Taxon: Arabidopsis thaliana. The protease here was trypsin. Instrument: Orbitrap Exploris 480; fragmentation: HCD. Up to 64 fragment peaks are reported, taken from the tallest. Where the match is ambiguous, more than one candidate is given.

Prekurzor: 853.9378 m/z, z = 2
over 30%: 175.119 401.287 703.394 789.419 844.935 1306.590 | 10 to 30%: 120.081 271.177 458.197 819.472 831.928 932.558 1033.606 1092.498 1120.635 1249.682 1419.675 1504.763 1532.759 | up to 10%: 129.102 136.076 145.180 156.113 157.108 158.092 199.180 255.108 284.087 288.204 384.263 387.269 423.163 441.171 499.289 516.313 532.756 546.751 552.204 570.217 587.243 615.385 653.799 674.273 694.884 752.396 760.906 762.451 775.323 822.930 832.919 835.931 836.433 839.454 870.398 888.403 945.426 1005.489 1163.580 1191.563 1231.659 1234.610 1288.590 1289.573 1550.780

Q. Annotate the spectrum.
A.
* 120.081 = imm(F)
* 157.108 = y1-H2O
* 158.092 = y1-NH3
* 175.119 = y1
* 271.177 = y2-NH3
* 284.087 = b3-H2O
* 288.204 = y2
* 384.263 = y3-NH3
* 401.287 = y3
* 441.171 = b4-NH3
* 458.197 = b4
* 499.289 = y4-NH3
* 516.313 = y4
* 546.751 = b10^2
* 570.217 = b5-NH3
* 587.243 = b5
* 615.385 = y5
* 653.799 = b12^2
* 674.273 = b6
* 694.884 = y12-NH3^2
* 703.394 = y12^2
* 752.396 = y13-NH3^2
* 760.906 = y13^2
* 762.451 = y6
* 775.323 = b7
* 789.419 = y14^2
* 819.472 = y7
* 844.935 = parent-H2O^2
* 870.398 = b8-H2O
* 888.403 = b8
* 932.558 = y8
* 945.426 = b9
* 1033.606 = y9
* 1092.498 = b10
* 1120.635 = y10
* 1191.563 = b11
* 1231.659 = y11-H2O
* 1249.682 = y11
* 1288.590 = b12-H2O
* 1289.573 = b12-NH3
* 1306.590 = b12
* 1419.675 = b13
* 1504.763 = a14
* 1532.759 = b14

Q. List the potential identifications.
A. EGDRESTLGFVDLLR, 99%

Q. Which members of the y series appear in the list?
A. y1, y2, y3, y4, y5, y6, y7, y8, y9, y10, y11, y12, y13 and y14.

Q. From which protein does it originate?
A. Ribulose bisphosphate carboxylase large chain (rbcL, O03042), residues 336 to 350.

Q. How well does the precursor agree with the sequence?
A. The calculated value is m/z 853.9390, and the resulting error is -1.4 ppm.

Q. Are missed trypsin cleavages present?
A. 1; cleavage was missed after R4.